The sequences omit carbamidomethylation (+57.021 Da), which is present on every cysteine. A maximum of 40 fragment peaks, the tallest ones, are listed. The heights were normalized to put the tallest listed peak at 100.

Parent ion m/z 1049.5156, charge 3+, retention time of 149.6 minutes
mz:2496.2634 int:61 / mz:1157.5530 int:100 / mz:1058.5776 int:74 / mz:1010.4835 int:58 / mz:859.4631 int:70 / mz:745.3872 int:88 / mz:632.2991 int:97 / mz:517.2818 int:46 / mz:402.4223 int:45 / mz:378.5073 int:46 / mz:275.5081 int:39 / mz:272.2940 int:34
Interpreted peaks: 517.2818 [y4] | 632.2991 [y5] | 745.3872 [y6] | 1058.5776 [y9] | 1010.4835 [b8] | 1157.5530 [b9]
Possible sequences:
* DVDKEFYLFPTVFDENESLLLDDNIR, uncertain

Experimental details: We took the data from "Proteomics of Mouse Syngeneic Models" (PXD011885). The sample was taken from Mus musculus. The sample: strain: EMT6; tumor type: breast cancer; extract: membrane-enriched fraction. The digesting enzyme was trypsin. These are HCD spectra acquired on Q Exactive.